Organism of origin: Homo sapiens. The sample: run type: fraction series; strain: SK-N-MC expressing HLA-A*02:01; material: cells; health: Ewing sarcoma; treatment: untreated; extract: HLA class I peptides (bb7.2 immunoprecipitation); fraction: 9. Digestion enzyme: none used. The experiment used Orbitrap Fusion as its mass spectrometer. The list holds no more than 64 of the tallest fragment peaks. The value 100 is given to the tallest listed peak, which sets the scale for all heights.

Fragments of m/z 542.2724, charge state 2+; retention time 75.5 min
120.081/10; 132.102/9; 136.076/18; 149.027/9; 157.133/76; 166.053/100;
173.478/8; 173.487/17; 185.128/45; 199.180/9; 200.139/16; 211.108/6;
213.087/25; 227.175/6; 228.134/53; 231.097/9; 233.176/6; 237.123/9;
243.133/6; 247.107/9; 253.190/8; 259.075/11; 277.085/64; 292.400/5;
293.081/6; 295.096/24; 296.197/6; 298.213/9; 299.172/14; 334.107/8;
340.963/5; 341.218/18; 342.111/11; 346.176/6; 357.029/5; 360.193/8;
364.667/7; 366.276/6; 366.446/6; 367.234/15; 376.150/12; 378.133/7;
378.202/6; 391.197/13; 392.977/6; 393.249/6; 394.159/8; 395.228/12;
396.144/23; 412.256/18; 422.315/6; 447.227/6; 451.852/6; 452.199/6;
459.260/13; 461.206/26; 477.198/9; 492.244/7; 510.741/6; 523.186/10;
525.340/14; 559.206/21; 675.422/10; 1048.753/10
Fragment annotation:
* 166.053 = y1 +M[Oxidation]
* 295.096 = y2 +E
* 396.144 = y3 +T
* 559.206 = y4 +Y
* 185.128 = b2 +AL
* 298.213 = b3 +L
* 412.256 = b4 +N
* 525.340 = b5 +I
* 231.097 = y2-CH4SO
* 277.085 = y2-H2O
* 378.133 = y3-H2O
* 395.228 = b4-NH3
* 157.133 = a2
* 199.180 = int. LL-CO
* 200.139 = int. LN-CO
* 227.175 = int. LL
* 228.134 = int. LN
* 341.218 = int. LLN
* 360.193 = int. IYT-H2O
* 376.150 = int. YTE-H2O
* 378.202 = int. IYT
* 391.197 = int. NIY
* 394.159 = int. YTE
* 492.244 = int. NIYT
* 136.076 = Y immonium
Peptide call: ALLNIYTEM[Oxidation], 0.99
PTMs: oxidation on M9; Elemental formula: C48H78N10O16S; Calculated monoisotopic mass: 1082.5318 Da; Precursor mass error: -1.4 ppm; Share of listed intensity explained: 63%; Backbone bonds with an ion: 7 of 8; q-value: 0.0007; Taxon: Homo sapiens; Observed mass: 1082.530 Da; Residues the ladder does not order: A1-L2